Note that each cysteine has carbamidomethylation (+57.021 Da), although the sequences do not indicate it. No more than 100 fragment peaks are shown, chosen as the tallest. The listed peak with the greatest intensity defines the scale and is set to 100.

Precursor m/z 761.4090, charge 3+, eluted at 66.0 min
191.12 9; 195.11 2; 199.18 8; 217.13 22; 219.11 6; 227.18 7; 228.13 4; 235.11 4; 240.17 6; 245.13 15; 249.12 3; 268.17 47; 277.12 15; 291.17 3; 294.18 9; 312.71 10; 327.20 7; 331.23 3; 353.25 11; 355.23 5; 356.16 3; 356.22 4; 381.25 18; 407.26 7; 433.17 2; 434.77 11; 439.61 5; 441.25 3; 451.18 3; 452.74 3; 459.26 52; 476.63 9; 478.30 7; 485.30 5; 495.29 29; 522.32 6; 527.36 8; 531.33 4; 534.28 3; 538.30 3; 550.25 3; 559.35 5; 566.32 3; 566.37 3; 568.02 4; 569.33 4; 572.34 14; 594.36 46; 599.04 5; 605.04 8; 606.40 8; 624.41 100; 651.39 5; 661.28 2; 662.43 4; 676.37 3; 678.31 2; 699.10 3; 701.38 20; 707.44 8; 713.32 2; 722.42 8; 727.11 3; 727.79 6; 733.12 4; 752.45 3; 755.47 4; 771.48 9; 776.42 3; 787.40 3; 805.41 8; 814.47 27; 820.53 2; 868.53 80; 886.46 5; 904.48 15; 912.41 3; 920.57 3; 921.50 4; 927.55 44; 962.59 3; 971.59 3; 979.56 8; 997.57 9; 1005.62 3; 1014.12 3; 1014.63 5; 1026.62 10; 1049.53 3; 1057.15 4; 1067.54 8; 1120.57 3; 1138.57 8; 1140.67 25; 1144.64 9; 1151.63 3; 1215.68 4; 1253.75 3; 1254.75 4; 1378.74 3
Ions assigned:
331.23 → y_3 +LAK
527.36 → y_5 +PV
624.41 → y_6 +P
312.71 → y_6^2
771.48 → y_7 +F
868.53 → y_8 +P
434.77 → y_8^2
997.57 → y_9 +E
1144.64 → y_10 +F
1215.68 → y_11 +A
1378.74 → y_12 +Y
227.18 → b_2 +LL
355.23 → b_3 +Q
676.37 → b_6 +TGY
805.41 → b_7 +E
904.48 → b_8 +V
1067.54 → b_9 +Y
1138.57 → b_10 +A
979.56 → y_9-H2O
495.29 → b_5-H2O
787.40 → b_7-H2O
886.46 → b_8-H2O
1049.53 → b_9-H2O
1120.57 → b_10-H2O
199.18 → a_2
294.18 → internal-PPV
381.25 → internal-PVLA
407.26 → internal-PPVL
441.25 → internal-FPPV
451.18 → internal-TGYE
478.30 → internal-PPVLA
538.30 → internal-PFPPV
651.39 → internal-PFPPVL
Candidates:
* LLQTGYEVYAFEPFPPVLAK: firm, 99%
Mass error: +0.8 ppm; Share of listed intensity explained: 42%; Bonds covered: 13 of 19; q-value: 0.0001; Source protein: Slr0909 protein (slr0909, Q55375); Residues: 231-250; Observed mass: 2281.205 Da; Order not fixed by the main ion series: T4-Y6, P16-V17, L18-K20

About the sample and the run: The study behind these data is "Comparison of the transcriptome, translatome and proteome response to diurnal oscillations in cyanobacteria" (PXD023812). The biological material was derived from Synechocystis sp. PCC 6803 substr. GT-I. Protease for the digest: trypsin. Instrument: Q Exactive HF, HCD.